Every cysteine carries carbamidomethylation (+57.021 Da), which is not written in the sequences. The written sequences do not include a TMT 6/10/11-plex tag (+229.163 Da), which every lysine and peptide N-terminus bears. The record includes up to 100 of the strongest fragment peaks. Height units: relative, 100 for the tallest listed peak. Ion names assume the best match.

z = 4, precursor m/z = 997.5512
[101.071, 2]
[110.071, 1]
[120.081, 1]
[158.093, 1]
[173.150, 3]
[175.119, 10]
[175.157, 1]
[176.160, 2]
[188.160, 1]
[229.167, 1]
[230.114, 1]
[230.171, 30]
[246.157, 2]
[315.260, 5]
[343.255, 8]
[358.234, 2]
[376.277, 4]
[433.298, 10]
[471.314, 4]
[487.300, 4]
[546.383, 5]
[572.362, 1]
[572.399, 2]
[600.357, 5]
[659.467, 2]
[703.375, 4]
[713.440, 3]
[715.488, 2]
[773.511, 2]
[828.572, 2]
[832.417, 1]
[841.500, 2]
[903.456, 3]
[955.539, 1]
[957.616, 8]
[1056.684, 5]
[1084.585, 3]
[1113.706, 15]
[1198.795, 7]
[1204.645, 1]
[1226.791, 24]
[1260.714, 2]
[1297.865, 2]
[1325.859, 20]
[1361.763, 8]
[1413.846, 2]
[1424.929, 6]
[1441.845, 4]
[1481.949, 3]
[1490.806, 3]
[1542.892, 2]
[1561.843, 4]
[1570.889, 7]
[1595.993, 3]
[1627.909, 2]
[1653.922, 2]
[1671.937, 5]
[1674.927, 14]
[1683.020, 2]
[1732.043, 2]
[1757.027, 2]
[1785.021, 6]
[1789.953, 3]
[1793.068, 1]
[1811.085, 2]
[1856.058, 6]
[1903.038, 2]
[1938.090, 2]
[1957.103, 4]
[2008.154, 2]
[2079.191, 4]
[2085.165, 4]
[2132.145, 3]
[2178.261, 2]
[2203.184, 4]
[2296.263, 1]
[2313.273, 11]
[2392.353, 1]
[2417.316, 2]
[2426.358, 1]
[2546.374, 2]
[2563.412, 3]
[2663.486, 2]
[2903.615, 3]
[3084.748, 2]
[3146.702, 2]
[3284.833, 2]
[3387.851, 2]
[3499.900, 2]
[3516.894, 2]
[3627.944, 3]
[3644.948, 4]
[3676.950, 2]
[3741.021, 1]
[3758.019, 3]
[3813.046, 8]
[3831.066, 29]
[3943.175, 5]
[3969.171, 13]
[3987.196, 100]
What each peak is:
mz,ion
175.119,y1+ +R
246.157,y2+ +A
487.300,y4+ +QL
703.375,y6+ +SE
832.417,y7+ +E
903.456,y8+ +A
1260.714,y9+ +K
1361.763,y10+ +T
1490.806,y11+ +E
1561.843,y12+ +A
1674.927,y13+ +L
1789.953,y14+ +D
1903.038,y15+ +L
2132.145,y17+ +TQ
2203.184,y18+ +A
2417.316,y20+ +TL
2546.374,y21+ +E
2903.615,y22+ +K
3146.702,y24+ +NE
3387.851,y26+ +LQ
3516.894,y27+ +E
3644.948,y28+ +Q
343.255,b1+ +I
471.314,b2+ +Q
600.357,b3+ +E
713.440,b4+ +L
841.500,b5+ +Q
955.539,b6+ +N
1084.585,b7+ +E
1441.845,b8+ +K
1570.889,b9+ +E
1671.937,b10+ +T
1785.021,b11+ +L
1856.058,b12+ +A
1957.103,b13+ +T
2085.165,b14+ +Q
2313.273,b16+ +LD
2426.358,b17+ +L
3084.748,b21+
3284.833,b23+ +AE
158.093,y1-NH3+
3627.944,y28-NH3+
1653.922,b10-H2O+
2296.263,b16-NH3+
315.260,a1+
572.362,a3+
1413.846,a8+
1542.892,a9+
1757.027,a11+
3987.196,prec+
101.071,imm. Q
230.171,whole tag
Suggested sequence: IQELQNEKETLATQLDLAETKAESEQLAR
Estimated confidence: 99%
Runners-up: none
Mods: only the fixed ones; Share of listed intensity explained: 58%; Bond coverage: 26 of 28; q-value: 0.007; Taxon: Homo sapiens; Order not shown by the fragments: S24-E25, Q26-L27

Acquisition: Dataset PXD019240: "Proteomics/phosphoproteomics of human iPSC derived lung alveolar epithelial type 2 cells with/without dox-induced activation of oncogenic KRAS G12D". Sample: Homo sapiens. Experimental condition: strain: iPSC line with NKX2-1 GFP and SFTPC tdTomato reporters; material: iPSC-derived alveolar epithelial type 2 cells; genotype: doxycycline-inducible KRAS G12D in AAVS1; extract: whole proteome; tmt mix: doxycycline vs vehicle. Cleaved with trypsin. The instrument was Q Exactive HF-X. These are deconvoluted peaks, so an ion of higher charge, the precursor included, can appear at its 1+ m/z.